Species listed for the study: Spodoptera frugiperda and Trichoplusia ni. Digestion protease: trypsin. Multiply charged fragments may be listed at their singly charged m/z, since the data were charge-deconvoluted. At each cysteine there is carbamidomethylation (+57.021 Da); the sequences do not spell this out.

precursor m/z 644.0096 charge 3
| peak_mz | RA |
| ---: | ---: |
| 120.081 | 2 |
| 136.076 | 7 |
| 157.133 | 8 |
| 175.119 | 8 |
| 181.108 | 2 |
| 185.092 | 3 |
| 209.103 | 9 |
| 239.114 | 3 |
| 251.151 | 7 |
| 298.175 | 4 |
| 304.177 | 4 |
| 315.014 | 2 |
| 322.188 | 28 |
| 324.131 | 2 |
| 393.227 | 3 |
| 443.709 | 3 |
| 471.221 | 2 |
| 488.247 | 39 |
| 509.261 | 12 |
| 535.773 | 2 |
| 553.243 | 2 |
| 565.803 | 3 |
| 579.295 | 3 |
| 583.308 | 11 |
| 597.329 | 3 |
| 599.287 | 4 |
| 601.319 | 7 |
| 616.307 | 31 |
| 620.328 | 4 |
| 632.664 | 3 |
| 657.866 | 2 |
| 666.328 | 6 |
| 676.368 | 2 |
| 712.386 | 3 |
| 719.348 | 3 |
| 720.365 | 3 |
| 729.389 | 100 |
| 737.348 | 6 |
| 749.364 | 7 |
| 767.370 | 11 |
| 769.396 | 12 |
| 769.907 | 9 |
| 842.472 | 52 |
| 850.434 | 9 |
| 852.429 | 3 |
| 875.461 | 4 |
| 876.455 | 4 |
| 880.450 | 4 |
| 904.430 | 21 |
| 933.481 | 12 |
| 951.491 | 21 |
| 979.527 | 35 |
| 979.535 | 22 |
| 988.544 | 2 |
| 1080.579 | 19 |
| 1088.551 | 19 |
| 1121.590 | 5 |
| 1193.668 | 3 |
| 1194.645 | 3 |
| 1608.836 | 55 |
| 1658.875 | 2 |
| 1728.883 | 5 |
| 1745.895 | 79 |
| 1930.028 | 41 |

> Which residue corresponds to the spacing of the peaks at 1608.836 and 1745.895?
Difference 137.059, in line with histidine (H) (residue mass 137.059).

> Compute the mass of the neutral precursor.
From (m/z − 1.00728) × 3 we get 1929.007 Da.

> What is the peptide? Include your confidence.
ALHADASALTHILQPSER - confident, 99%

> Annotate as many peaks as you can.
ion	m/z
y1	175.12
y4	488.25
y5	616.31
y6	729.39
y7	842.47
y8	979.54
y9	1080.58
y10	1193.67
y10^2+	597.33
y12^2+	676.37
y14^2+	769.40
y15	1608.84
y16	1745.90
y17^3+	620.33
b3	322.19
b4	393.23
b6	579.30
b7	666.33
b8	737.35
b9	850.43
b10	951.49
b11	1088.55
b12^2+	601.32
b13^2+	657.87
y4-NH3	471.22
y5-NH3	599.29
y16-NH3	1728.88
b3-H2O	304.18
b8-H2O	719.35
b10-H2O	933.48
b11-H2O^2+	535.77
a2	157.13
p	1930.03
int HA-CO	181.11
int PS	185.09
int HA	209.10
int TH	239.11
int LH	251.15
int HAD	324.13